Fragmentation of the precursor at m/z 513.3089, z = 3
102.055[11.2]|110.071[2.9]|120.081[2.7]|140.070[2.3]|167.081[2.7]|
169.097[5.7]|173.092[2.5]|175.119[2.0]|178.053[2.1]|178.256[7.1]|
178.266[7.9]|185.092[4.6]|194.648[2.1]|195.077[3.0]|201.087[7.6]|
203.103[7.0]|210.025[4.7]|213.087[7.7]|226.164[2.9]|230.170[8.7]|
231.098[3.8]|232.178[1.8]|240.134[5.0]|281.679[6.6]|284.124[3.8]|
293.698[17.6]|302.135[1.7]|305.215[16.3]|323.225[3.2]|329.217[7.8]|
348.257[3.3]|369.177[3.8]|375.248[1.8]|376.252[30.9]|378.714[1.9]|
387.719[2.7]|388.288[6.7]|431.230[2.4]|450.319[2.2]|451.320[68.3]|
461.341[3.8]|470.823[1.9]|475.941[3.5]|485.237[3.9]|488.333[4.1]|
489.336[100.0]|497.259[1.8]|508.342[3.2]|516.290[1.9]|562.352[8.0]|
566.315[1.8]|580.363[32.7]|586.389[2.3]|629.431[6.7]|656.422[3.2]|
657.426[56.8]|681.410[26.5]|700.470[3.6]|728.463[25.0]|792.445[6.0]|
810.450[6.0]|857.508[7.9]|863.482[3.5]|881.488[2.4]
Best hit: [TMTpro]-ALPAAETEK[TMTpro] (99%)
Elemental formula: C56[13C]14H118N12[15N]4O21; Explained intensity: 79%; Bonds covered: 8 of 8; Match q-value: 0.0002; Source protein: NudC domain-containing protein 3 (Nudcd3, Q8R1N4); Location: 97-105; Order not fixed by the main ion series: none
Peaks accounted for:
102.055	immonium E
169.097	PA internal
173.092	AE-CO internal
201.087	AE internal
203.103	ET-CO internal
213.087	ET-H2O internal
226.164	y1++
231.098	ET internal
240.134	PAA internal
281.679	y2-H2O++
284.124	AET-H2O internal
302.135	AET internal
305.215	cleaved tag
348.257	a1
369.177	PAAE internal
376.252	b1
451.320	y1
461.341	a2
489.336	b2
516.290	y7-H2O++
562.352	y2-H2O
580.363	y2
586.389	b3
629.431	a4
657.426	b4
681.410	y3
700.470	a5
728.463	b5
792.445	y4-H2O
810.450	y4
857.508	b6
863.482	y5-H2O
881.488	y5

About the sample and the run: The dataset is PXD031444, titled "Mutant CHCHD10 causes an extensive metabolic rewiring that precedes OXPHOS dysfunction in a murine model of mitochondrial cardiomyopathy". Organism: Mus musculus. Conditions of this sample: material: heart. Cleaved with trypsin. Instrument: Orbitrap Fusion Lumos, HCD.